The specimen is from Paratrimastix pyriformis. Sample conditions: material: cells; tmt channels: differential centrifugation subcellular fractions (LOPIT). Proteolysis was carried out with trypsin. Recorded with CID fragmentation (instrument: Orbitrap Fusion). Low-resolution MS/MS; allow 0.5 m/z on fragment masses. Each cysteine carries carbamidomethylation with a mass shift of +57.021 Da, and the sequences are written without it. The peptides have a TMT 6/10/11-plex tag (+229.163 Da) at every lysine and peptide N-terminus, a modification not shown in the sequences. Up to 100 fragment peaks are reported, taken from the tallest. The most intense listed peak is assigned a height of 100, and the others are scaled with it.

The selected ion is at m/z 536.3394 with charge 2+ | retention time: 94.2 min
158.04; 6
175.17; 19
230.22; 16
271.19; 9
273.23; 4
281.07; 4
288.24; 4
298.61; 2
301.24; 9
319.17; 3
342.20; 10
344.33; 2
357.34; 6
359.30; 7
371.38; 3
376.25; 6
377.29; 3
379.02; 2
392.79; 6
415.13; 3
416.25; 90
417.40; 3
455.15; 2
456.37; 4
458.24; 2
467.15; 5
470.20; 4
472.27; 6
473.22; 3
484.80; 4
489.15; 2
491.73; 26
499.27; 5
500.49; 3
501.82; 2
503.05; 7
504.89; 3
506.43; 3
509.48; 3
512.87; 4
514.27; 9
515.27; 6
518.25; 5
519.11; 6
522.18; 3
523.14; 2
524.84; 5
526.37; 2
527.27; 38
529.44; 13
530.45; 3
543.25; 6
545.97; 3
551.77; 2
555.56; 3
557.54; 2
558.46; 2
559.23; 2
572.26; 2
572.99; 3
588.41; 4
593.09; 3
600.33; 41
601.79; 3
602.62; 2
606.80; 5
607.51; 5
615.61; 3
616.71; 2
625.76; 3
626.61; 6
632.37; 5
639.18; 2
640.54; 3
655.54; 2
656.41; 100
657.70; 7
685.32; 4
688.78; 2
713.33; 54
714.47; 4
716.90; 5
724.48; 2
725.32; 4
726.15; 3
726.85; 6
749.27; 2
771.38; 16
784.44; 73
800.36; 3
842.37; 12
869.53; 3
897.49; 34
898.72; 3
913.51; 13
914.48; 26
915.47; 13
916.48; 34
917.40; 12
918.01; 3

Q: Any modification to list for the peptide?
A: None to report.

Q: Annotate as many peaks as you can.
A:
| m/z | ion |
|---|---|
| 175.17 | y1+ |
| 271.19 | y2-NH3+ |
| 273.23 | a1+ |
| 288.24 | y2+ |
| 301.24 | b1+ |
| 342.20 | y3-NH3+ |
| 359.30 | y3+ |
| 416.25 | b2+ |
| 417.40 | b2+ isotope |
| 472.27 | y4+ |
| 527.27 | p-H2O++ |
| 529.44 | b3+ |
| 530.45 | b3+ isotope |
| 543.25 | y5+ |
| 600.33 | b4+ |
| 656.41 | y6+ |
| 713.33 | b5+ |
| 714.47 | b5+ isotope |
| 771.38 | y7+ |
| 784.44 | b6+ |
| 897.49 | b7+ |

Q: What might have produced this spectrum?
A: ADLAIALR (99%)

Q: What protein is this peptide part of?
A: WD40 repeat protein (PAPYR_4165, A0ABQ8UMS2), residues 316 to 323.